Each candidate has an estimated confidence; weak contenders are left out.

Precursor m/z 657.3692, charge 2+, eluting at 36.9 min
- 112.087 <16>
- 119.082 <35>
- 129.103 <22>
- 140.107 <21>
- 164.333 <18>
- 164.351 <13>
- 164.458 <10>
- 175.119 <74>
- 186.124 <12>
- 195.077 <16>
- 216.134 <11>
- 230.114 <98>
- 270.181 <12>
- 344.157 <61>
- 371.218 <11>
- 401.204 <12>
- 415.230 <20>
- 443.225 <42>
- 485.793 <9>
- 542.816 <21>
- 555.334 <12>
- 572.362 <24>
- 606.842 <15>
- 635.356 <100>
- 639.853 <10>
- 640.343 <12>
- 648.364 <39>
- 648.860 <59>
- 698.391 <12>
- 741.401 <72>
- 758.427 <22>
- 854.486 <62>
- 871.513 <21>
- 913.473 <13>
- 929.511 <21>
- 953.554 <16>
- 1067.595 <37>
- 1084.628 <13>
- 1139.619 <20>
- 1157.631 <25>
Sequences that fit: {"TQNVLGEK[+56.0262]GRR": "fairly high"}
Elemental formula: C54H96N20O18
Backbone bonds with an ion: 7 of 10
Protein match: Small ribosomal subunit protein uS3 (RPS3, P23396)
Location: 55-65
Protein's organism: Homo sapiens
Fragment ions: y1 = 175.119 | y4 = 572.362 | y6 = 758.427 | y7 = 871.513 | y8++ = 485.793 | y9 = 1084.628 | y9++ = 542.816 | y10++ = 606.842 | b2 = 230.114 | b3 = 344.157 | b4 = 443.225 | b10 = 1139.619 | y3-NH3 = 371.218 | y4-NH3 = 555.334 | y6-NH3 = 741.401 | y7-NH3 = 854.486 | y8-NH3 = 953.554 | y9-NH3 = 1067.595 | a4 = 415.230 | parent-H2O++ = 648.364 | parent-NH3++ = 648.860 | int(VLG) = 270.181 | immonium R-NH3 = 112.087

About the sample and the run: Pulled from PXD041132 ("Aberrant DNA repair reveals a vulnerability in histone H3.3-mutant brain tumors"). The sample was prepared from Homo sapiens. Sample conditions: strain: U2OS; material: cells (histone gel bands from total extract). Digest: trypsin. MS/MS on Q Exactive HF, fragmentation by HCD.